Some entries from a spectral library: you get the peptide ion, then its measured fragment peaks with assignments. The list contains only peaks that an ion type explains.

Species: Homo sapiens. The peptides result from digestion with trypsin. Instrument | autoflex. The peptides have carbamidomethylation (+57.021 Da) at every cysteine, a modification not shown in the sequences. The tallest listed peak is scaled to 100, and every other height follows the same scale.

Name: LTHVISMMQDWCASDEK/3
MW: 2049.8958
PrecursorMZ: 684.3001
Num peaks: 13
276.1514 41 y2
451.2654 30 b4
549.2460 35 y5
633.3740 42 b6-H2O
635.2455 58 y10^2+
678.2911 43 p-H2O^3+
709.2775 28 y6
764.4117 100 b7-H2O
782.4238 30 b7
895.3549 62 y7
913.4637 48 b8
1010.3834 37 y8
1121.4231 29 y9-NH3
Match probability: 99%

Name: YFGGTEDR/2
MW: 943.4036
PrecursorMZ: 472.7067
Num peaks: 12
175.1164 2 y1
273.1143 2 y2-NH3
283.1420 23 a2
290.1451 6 y2
368.1570 2 b3
391.1759 2 y7^2+
402.1607 2 y3-NH3
502.2254 2 y4-H2O
577.2543 12 y5
617.2475 3 y6-NH3
634.2772 100 y6
781.3474 38 y7
Match probability: 99%

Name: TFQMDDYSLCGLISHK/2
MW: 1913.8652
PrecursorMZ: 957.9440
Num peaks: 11
371.2010 91 y3
377.1803 76 b3
484.2832 41 y4
490.1586 31 internal-QMDD
654.3880 78 y6
738.2692 89 b6
769.8524 45 y13^2+
814.4129 100 y7
833.8747 50 y14^2+
927.4991 24 y8
949.4286 48 p-NH3^2+
Match probability: 99%

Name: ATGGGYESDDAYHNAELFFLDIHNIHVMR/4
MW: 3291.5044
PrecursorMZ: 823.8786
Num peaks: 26
507.2217 11 b6
510.2773 21 y8^2+
523.2504 8 internal-FFLD
542.2823 7 y4
618.2521 8 b7-H2O
624.3410 18 y10^2+
697.8682 10 y11^2+
702.6811 11 y17^3+
769.4123 39 y6
780.7268 8 y19^3+
819.0693 10 y20^3+
819.6278 11 p-NH3^4+
819.8198 7 b16^2+
819.8802 27 p-NH3^4+ isotope
876.3552 12 b17^2+
886.4250 25 y22^3+
886.7556 56 y22^3+ isotope
906.4810 14 y7
929.4352 25 y23^3+
976.4837 8 y16-NH3^2+
983.7889 7 y24^3+
1002.7982 13 y25^3+
1019.5587 8 y8
1021.8043 43 y26^3+
1040.8185 32 y27^3+
1041.1442 100 y27^3+ isotope
Match probability: 99%

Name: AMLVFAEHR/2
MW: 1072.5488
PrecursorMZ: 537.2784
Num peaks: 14
267.1093 3 internal-EH
312.1810 5 y2
316.1655 19 b3
441.2209 7 y3
501.7588 3 y8^2+
512.2521 39 y4
528.7764 3 p-NH3^2+
642.3040 6 y5-NH3
659.3228 100 y5
741.3615 7 y6-NH3
758.3912 92 y6
762.3853 4 b7
854.4568 4 y7-NH3
871.4739 55 y7
Match probability: 99%